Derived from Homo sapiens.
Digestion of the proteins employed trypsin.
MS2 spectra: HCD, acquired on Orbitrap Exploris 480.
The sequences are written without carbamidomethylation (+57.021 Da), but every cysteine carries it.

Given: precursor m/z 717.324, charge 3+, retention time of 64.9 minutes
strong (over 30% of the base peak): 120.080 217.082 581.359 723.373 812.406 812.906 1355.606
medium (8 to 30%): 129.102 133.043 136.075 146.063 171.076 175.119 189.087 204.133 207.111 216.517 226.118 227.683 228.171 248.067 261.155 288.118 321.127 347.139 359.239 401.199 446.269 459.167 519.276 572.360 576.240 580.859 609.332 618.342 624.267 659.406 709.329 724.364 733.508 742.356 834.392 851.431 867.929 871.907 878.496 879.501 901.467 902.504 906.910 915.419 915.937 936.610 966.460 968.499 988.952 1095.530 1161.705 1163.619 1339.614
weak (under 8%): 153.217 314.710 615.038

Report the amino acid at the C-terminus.
It is arginine (R).

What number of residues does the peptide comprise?
17 residues in total.

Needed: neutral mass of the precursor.
Multiplying (m/z − 1.00728) by 3 gives a neutral mass of 2148.950 Da.

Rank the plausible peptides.
(ac)-MFSCVKPYEDQNYSALR 99%

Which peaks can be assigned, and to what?
175.119,y1+ +R
359.239,y3+ +AL
446.269,y4+ +S
609.332,y5+ +Y
723.373,y6+ +N
851.431,y7+ +Q
966.460,y8+ +D
1355.606,y11+ +PYE
742.356,y12++ +K
871.907,y14++ +CV
915.419,y15++ +S
988.952,y16++ +F
321.127,b2+ +(ac)-MF
834.392,y7-NH3+
906.910,y15-NH3++
146.063,a1+
347.139,internal-SCV
120.080,imm F
133.043,imm C(cam)
136.075,imm Y